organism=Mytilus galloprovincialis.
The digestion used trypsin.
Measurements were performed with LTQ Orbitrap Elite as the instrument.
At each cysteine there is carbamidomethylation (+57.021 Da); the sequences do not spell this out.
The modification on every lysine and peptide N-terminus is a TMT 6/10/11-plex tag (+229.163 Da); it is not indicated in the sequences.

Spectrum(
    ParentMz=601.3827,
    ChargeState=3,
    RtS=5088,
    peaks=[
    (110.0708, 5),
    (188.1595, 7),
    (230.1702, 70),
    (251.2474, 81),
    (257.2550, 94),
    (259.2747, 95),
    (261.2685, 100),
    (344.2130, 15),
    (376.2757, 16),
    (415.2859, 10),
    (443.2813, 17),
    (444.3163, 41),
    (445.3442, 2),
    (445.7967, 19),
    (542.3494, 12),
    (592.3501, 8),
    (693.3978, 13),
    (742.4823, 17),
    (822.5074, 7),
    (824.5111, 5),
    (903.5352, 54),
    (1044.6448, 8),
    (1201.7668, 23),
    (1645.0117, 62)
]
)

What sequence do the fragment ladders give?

At charge 3+, a precursor m/z of 601.3827 gives a neutral mass of 1801.126 Da.

The y ladder begins at 19.018 (water plus a proton) and is read from the C-terminus:
y1 376.2757: +357.2579 = K(+229.16)
y3 592.3501: +216.0744 = perhaps D + T, or E + S (order unknown)
y4 693.3978: +101.0477 = T
y6 903.5352: +210.1374 = perhaps L/I + P (order unknown)
Subtracting the last y ion from MH+: 898.60 = a stretch of undetermined residues

Take a proton (1.007) as the start and read the b series from the N-terminus:
b1 344.2130: +343.2057 = N with the terminal +229.16
b2 443.2813: +99.0683 = V
b3 542.3494: +99.0681 = V

Joining the ladders at b 542.3494 and y 903.5352: 357.26 = K(+229.16)

From these steps alone: NVVK[210.1374 Da]T[216.0744 Da]K.

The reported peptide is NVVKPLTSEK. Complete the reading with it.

210.1374: PL, 210.137 by calculation
216.0744: SE, 216.075 by calculation
Peptide mass: 1801.128 Da (calculated).

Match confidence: 0.99
Marked peaks: y1 = 376.2757, y3 = 592.3501, y4 = 693.3978, y6 = 903.5352, b1 = 344.2130, b2 = 443.2813, b3 = 542.3494, a2 = 415.2859, whole tag = 230.1702